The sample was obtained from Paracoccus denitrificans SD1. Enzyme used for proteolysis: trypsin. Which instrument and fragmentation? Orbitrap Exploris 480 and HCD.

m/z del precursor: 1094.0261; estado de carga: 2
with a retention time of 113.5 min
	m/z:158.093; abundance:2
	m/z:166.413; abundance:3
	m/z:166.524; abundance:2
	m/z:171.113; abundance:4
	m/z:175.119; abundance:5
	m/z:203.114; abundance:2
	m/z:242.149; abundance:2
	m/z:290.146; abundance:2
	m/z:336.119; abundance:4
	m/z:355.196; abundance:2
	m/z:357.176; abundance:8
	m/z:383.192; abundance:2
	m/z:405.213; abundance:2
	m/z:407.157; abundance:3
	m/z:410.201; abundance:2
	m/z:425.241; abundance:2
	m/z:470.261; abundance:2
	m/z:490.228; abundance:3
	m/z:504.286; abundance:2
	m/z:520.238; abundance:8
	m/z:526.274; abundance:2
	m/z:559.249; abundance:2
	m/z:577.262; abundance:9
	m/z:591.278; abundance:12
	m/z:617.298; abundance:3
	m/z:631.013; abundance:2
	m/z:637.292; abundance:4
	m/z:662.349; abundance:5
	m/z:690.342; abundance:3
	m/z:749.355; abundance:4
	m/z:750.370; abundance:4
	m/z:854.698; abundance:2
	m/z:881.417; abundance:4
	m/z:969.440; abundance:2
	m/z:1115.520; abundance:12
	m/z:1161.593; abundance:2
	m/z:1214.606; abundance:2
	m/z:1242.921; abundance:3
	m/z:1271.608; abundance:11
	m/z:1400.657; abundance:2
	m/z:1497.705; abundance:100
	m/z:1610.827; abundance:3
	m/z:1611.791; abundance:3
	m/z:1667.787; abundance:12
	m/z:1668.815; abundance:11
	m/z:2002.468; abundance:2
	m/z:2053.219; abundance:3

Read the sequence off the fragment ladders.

Precursor m/z 1094.0261, charge 2+, neutral mass 2186.038 Da.

Starting from water plus a proton (19.018), the y series reads from the C-terminus:
y1 175.119: +156.101 = R
y2 290.146: +115.027 = D
y4 490.228: +200.082 = a gap (could be A + E, in either order)
y5 637.292: +147.064 = F
y6 750.370: +113.078 = L/I
y7 881.417: +131.047 = M
y9 1115.520: +234.103 = a gap (could be A + Y, or F + S, or H + P, in either order)
y 1271.608: +156.088 = a gap (could be R, or G + V, in either order)
y 1400.657: +129.049 = E
y 1497.705: +97.048 = P
Last y -> MH+ (whole peptide): 689.34 = a gap that this step does not resolve

Series: b; read from: N-terminus; start: a proton (1.007):
b2 171.113: +170.106 = a gap (could be A + V, or G + L/I, in either order)
b3 242.149: +71.036 = A
b4 357.176: +115.027 = D
b5 520.238: +163.062 = Y
b6 577.262: +57.024 = G
b7 690.342: +113.080 = L/I

Sequence with mass gaps: <170.106>ADYGLPE<156.088><234.103>MLF<200.082>DR. L is written for L/I.

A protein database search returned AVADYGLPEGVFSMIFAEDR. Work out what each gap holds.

AV accounts for the 170.106 gap (calc. 170.106).
GV accounts for the 156.088 gap (calc. 156.090).
FS accounts for the 234.103 gap (calc. 234.100).
AE accounts for the 200.082 gap (calc. 200.080).
Total: 2186.035 Da calculated, 2186.038 Da from the precursor.

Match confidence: almost certain, 99%
Peaks accounted for: 175.119 -> y1, 290.146 -> y2, 490.228 -> y4, 637.292 -> y5, 750.370 -> y6, 881.417 -> y7, 1115.520 -> y9, 1271.608 -> y11, 1400.657 -> y12, 1497.705 -> y13, 749.355 -> y13²⁺, 171.113 -> b2, 242.149 -> b3, 357.176 -> b4, 520.238 -> b5, 577.262 -> b6, 690.342 -> b7, 158.093 -> y1-NH3, 559.249 -> b6-H2O, 662.349 -> a7, 336.119 -> int. DYG, 383.192 -> int. PEGV, 407.157 -> int. ADYG